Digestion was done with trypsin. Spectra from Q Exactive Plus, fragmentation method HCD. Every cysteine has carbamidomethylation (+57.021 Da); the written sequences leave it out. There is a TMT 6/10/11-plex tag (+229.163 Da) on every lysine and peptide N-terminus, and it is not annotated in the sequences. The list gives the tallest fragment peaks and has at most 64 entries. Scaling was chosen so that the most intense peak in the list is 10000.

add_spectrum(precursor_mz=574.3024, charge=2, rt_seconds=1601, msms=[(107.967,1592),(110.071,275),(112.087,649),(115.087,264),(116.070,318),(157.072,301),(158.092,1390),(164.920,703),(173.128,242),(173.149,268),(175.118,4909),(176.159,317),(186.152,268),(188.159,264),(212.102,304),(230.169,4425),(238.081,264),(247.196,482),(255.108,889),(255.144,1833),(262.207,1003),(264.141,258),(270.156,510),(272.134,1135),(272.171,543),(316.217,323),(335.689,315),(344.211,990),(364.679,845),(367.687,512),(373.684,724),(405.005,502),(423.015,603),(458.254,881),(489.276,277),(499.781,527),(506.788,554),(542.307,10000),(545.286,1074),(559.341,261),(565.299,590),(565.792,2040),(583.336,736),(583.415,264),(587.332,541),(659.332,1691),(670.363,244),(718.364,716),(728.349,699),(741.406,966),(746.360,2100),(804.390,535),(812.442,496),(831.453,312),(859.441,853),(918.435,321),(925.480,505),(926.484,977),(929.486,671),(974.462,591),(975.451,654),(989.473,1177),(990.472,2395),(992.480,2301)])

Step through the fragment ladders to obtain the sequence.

The precursor ion (m/z 574.3024, charge 2+) has a neutral mass of 1146.590 Da.

y-ion ladder, read starting at the C-terminus, from H2O plus a proton (19.018):
y1 175.118: +156.100 = R
y(n) 489.276: +314.158 = residues left unassigned
y(n) 804.390: +315.114 = a gap consistent with E + W
From the end of the y ladder to the whole peptide (MH+): 343.21 = N with the terminal +229.16

b series, N-terminal end first, starting from the mass of a proton (1.007):
b1 344.211: +343.204 = N with the terminal +229.16
b2 458.254: +114.043 = N
b3 545.286: +87.032 = S
b4 659.332: +114.046 = N
b5 746.360: +87.028 = S
b6 859.441: +113.081 = L/I
The last b ion falls 270.15 short of MH+ minus water, which corresponds to a gap consistent with N + R

Joining the ladders at b 859.441 and y 175.118: 114.05 = N

The matched peptide reads NNSNSLNR and has a calculated mass of 1146.594 Da. These steps cannot tell L from I.

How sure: firm, 99%
Identified fragments:
ion	m/z
Imm-R-NH3	112.087
y1-NH3	158.092
y1	175.118
whole tag	230.169
y2-NH3	272.134
a1	316.217
b1	344.211
b2	458.254
y4	489.276
b3	545.286
p-H2O²⁺	565.299
p-NH3²⁺	565.792
b4	659.332
a5	718.364
b5-H2O	728.349
b5	746.360
y7	804.390
a6	831.453
b6	859.441